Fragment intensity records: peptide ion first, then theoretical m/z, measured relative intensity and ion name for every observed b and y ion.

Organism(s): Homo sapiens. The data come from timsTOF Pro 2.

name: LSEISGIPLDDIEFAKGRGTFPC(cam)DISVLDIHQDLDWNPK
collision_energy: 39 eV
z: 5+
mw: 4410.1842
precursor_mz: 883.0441
peaks:
- mz: 244.166
  intensity: 66.8
  ion: "y2"
- mz: 330.161
  intensity: 34.1
  ion: "y5++"
- mz: 330.166
  intensity: 57.9
  ion: "b3"
- mz: 443.250
  intensity: 43.5
  ion: "b4"
- mz: 530.282
  intensity: 27.3
  ion: "b5"
- mz: 544.288
  intensity: 23.8
  ion: "y4"
- mz: 576.775
  intensity: 51.6
  ion: "y9++"
- mz: 587.304
  intensity: 4.5
  ion: "b6"
- mz: 633.317
  intensity: 58.7
  ion: "y10++"
- mz: 700.388
  intensity: 39.5
  ion: "b7"
- mz: 772.399
  intensity: 13.5
  ion: "y6"
- mz: 796.907
  intensity: 44.8
  ion: "y13++"
- mz: 954.479
  intensity: 100.0
  ion: "y16++"
- mz: 1015.484
  intensity: 29.2
  ion: "y8"
- mz: 1050.552
  intensity: 66.8
  ion: "b20++"
- mz: 1441.716
  intensity: 26.9
  ion: "y25++"

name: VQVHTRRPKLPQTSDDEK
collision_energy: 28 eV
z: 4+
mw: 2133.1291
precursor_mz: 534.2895
peaks:
- mz: 276.155
  intensity: 62.9
  ion: "y2"
- mz: 347.648
  intensity: 37.6
  ion: "y6++"
- mz: 391.182
  intensity: 62.4
  ion: "y3"
- mz: 439.259
  intensity: 84.6
  ion: "b7++"
- mz: 460.204
  intensity: 69.1
  ion: "y8++"
- mz: 551.833
  intensity: 68.5
  ion: "b9++"
- mz: 593.241
  intensity: 55.6
  ion: "y5"
- mz: 608.375
  intensity: 96.3
  ion: "b10++"
- mz: 694.289
  intensity: 100.0
  ion: "y6"
- mz: 771.455
  intensity: 69.8
  ion: "b13++"
- mz: 822.348
  intensity: 47.5
  ion: "y7"
- mz: 929.998
  intensity: 37.0
  ion: "b16++"

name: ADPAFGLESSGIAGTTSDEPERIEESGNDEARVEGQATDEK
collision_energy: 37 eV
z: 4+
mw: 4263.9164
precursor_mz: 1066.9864
peaks:
- mz: 502.230
  intensity: 11.7
  ion: "b5"
- mz: 559.251
  intensity: 100.0
  ion: "b6"
- mz: 672.335
  intensity: 88.3
  ion: "b7"
- mz: 801.378
  intensity: 76.6
  ion: "b8"
- mz: 975.442
  intensity: 66.0
  ion: "b10"
- mz: 1032.463
  intensity: 71.3
  ion: "b11"
- mz: 1145.547
  intensity: 51.1
  ion: "b12"

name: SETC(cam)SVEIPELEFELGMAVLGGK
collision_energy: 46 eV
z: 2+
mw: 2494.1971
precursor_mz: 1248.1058
peaks:
- mz: 217.082
  intensity: 100.0
  ion: "b2"
- mz: 374.240
  intensity: 80.4
  ion: "y4"
- mz: 473.308
  intensity: 74.1
  ion: "y5"
- mz: 478.160
  intensity: 91.9
  ion: "b4"
- mz: 544.345
  intensity: 54.4
  ion: "y6"
- mz: 664.261
  intensity: 54.4
  ion: "b6"
- mz: 675.386
  intensity: 88.4
  ion: "y7"
- mz: 732.407
  intensity: 43.8
  ion: "y8"
- mz: 793.303
  intensity: 61.6
  ion: "b7"
- mz: 845.491
  intensity: 24.1
  ion: "y9"
- mz: 906.387
  intensity: 8.0
  ion: "b8"
- mz: 1003.440
  intensity: 18.8
  ion: "b9"
- mz: 1132.483
  intensity: 49.1
  ion: "b10"
- mz: 1250.645
  intensity: 68.8
  ion: "y12"
- mz: 1374.609
  intensity: 76.8
  ion: "b12"
- mz: 1492.772
  intensity: 20.5
  ion: "y14"
- mz: 1589.824
  intensity: 51.8
  ion: "y15"
- mz: 1650.720
  intensity: 88.4
  ion: "b14"

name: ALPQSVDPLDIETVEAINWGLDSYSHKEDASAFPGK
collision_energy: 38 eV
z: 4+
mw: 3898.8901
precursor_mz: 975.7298
peaks:
- mz: 410.240
  intensity: 46.8
  ion: "b4"
- mz: 448.255
  intensity: 55.5
  ion: "y4"
- mz: 497.272
  intensity: 50.8
  ion: "b5"
- mz: 596.340
  intensity: 100.0
  ion: "b6"
- mz: 711.367
  intensity: 69.0
  ion: "b7"
- mz: 792.389
  intensity: 38.9
  ion: "y8"
- mz: 808.420
  intensity: 34.9
  ion: "b8"
- mz: 904.926
  intensity: 83.3
  ion: "y17++"
- mz: 921.431
  intensity: 71.4
  ion: "y9"
- mz: 921.504
  intensity: 48.4
  ion: "b9"
- mz: 1036.531
  intensity: 56.3
  ion: "b10"
- mz: 1054.987
  intensity: 96.0
  ion: "y19++"
- mz: 1111.529
  intensity: 93.7
  ion: "y20++"
- mz: 1147.048
  intensity: 80.9
  ion: "y21++"
- mz: 1211.569
  intensity: 34.9
  ion: "y22++"
- mz: 1261.103
  intensity: 47.6
  ion: "y23++"
- mz: 1376.148
  intensity: 69.8
  ion: "y25++"
- mz: 1379.705
  intensity: 95.2
  ion: "b13"

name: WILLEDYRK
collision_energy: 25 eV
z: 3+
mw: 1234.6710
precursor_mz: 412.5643
peaks:
- mz: 300.171
  intensity: 44.8
  ion: "b2"
- mz: 303.214
  intensity: 58.7
  ion: "y2"
- mz: 355.677
  intensity: 41.8
  ion: "y5++"
- mz: 412.219
  intensity: 55.7
  ion: "y6++"
- mz: 466.277
  intensity: 90.0
  ion: "y3"
- mz: 468.761
  intensity: 79.1
  ion: "y7++"
- mz: 525.303
  intensity: 50.2
  ion: "y8++"
- mz: 581.304
  intensity: 32.3
  ion: "y4"
- mz: 710.347
  intensity: 100.0
  ion: "y5"
- mz: 823.431
  intensity: 57.2
  ion: "y6"
- mz: 936.515
  intensity: 33.3
  ion: "y7"

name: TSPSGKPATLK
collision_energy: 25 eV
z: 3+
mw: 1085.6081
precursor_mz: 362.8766
peaks:
- mz: 401.245
  intensity: 71.7
  ion: "y8++"
- mz: 432.282
  intensity: 50.0
  ion: "y4"
- mz: 493.287
  intensity: 100.0
  ion: "y10++"
- mz: 529.334
  intensity: 65.9
  ion: "y5"
- mz: 714.451
  intensity: 37.0
  ion: "y7"
- mz: 801.483
  intensity: 42.7
  ion: "y8"

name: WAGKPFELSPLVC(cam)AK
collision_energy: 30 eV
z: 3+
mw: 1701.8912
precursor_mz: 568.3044
peaks:
- mz: 344.197
  intensity: 27.1
  ion: "y6++"
- mz: 378.181
  intensity: 32.0
  ion: "y3"
- mz: 387.713
  intensity: 41.7
  ion: "y7++"
- mz: 477.249
  intensity: 34.8
  ion: "y4"
- mz: 590.333
  intensity: 36.4
  ion: "y5"
- mz: 630.836
  intensity: 100.0
  ion: "y11++"
- mz: 687.361
  intensity: 50.6
  ion: "b6"
- mz: 687.386
  intensity: 35.6
  ion: "y6"
- mz: 694.884
  intensity: 68.8
  ion: "y12++"
- mz: 723.395
  intensity: 41.7
  ion: "y13++"
- mz: 758.913
  intensity: 45.8
  ion: "y14++"
- mz: 774.418
  intensity: 24.3
  ion: "y7"
- mz: 816.404
  intensity: 21.9
  ion: "b7"
- mz: 887.502
  intensity: 15.4
  ion: "y8"
- mz: 929.488
  intensity: 31.2
  ion: "b8"
- mz: 1016.520
  intensity: 34.8
  ion: "b9"
- mz: 1016.544
  intensity: 25.5
  ion: "y9"
- mz: 1163.613
  intensity: 12.1
  ion: "y10"
- mz: 1260.666
  intensity: 8.5
  ion: "y11"

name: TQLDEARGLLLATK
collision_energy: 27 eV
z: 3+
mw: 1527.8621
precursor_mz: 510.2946
peaks:
- mz: 248.160
  intensity: 20.3
  ion: "y2"
- mz: 319.198
  intensity: 19.9
  ion: "y3"
- mz: 343.198
  intensity: 26.1
  ion: "b3"
- mz: 432.282
  intensity: 15.1
  ion: "y4"
- mz: 536.330
  intensity: 38.7
  ion: "y10++"
- mz: 545.366
  intensity: 1.9
  ion: "y5"
- mz: 587.267
  intensity: 10.8
  ion: "b5"
- mz: 593.843
  intensity: 50.3
  ion: "y11++"
- mz: 650.385
  intensity: 100.0
  ion: "y12++"
- mz: 714.414
  intensity: 16.8
  ion: "y13++"
- mz: 715.471
  intensity: 20.3
  ion: "y7"
- mz: 1071.652
  intensity: 15.8
  ion: "y10"
- mz: 1097.595
  intensity: 13.6
  ion: "b10"
- mz: 1186.679
  intensity: 24.2
  ion: "y11"

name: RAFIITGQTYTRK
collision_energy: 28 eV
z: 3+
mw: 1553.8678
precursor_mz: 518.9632
peaks:
- mz: 301.195
  intensity: 47.4
  ion: "b5++"
- mz: 334.690
  intensity: 36.5
  ion: "y5++"
- mz: 375.214
  intensity: 29.8
  ion: "b3"
- mz: 404.262
  intensity: 28.6
  ion: "y3"
- mz: 427.230
  intensity: 36.5
  ion: "y7++"
- mz: 477.754
  intensity: 27.3
  ion: "y8++"
- mz: 488.298
  intensity: 40.7
  ion: "b4"
- mz: 494.782
  intensity: 2.7
  ion: "b9++"
- mz: 567.325
  intensity: 32.2
  ion: "y4"
- mz: 601.382
  intensity: 100.0
  ion: "b5"
- mz: 668.373
  intensity: 93.3
  ion: "y5"
- mz: 702.430
  intensity: 19.8
  ion: "b6"
- mz: 704.888
  intensity: 40.7
  ion: "b12++"
- mz: 759.451
  intensity: 30.4
  ion: "b7"
- mz: 796.431
  intensity: 45.6
  ion: "y6"
- mz: 853.453
  intensity: 58.3
  ion: "y7"
- mz: 887.510
  intensity: 21.0
  ion: "b8"
- mz: 954.500
  intensity: 64.1
  ion: "y8"
- mz: 988.557
  intensity: 37.1
  ion: "b9"